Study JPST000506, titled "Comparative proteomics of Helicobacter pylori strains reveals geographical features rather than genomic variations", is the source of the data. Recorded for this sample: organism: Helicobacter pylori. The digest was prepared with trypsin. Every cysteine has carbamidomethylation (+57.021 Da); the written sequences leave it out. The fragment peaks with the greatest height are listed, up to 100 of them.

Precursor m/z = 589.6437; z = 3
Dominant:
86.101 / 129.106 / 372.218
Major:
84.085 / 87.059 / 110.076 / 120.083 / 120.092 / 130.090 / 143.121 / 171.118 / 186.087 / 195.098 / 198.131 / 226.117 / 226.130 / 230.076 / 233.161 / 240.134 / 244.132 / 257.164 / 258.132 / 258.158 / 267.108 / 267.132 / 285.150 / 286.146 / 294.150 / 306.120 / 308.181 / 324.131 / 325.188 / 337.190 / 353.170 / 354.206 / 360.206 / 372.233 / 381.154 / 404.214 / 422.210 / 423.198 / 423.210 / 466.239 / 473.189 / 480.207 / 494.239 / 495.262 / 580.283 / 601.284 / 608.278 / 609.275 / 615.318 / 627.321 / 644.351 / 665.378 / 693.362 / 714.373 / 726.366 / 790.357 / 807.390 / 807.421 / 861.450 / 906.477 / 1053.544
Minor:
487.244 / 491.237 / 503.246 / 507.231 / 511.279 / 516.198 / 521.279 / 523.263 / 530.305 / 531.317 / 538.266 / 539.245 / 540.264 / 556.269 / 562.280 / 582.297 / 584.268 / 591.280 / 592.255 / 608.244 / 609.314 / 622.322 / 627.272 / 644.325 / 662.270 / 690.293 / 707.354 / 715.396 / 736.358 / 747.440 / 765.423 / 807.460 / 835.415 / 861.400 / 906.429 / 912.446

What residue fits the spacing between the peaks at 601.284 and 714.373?
It works out to 113.089, which fits leucine or isoleucine (L/I) (residue mass 113.084).

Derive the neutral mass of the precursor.
1765.909 Da, the result of (m/z minus 1.00728) times 3.

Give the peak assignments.
y3 372.22 | y4 487.24 | y4^2 244.13 | y5 601.28 | y6 714.37 | y7 861.45 | b3 257.16 | b5 523.26 | b6 580.28 | b7 693.36 | b8 807.42 | b8^2 404.21 | b9 906.48 | b10 1053.54 | y5-17 584.27 | b3-17 240.13 | b6-18 562.28 | int(GEH-18) 306.12 | int(GEH) 324.13 | int(GEHG) 381.15 | imm. F 120.08

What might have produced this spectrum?
AKGEHGLNVFINDPQK - confident
Likely interfering peptide: NPISGSAVNSAGIDNNQANAVQGR (4+, m/z 589.29): b3 325.19 | y5 530.31 | b6 556.27 | y6 644.35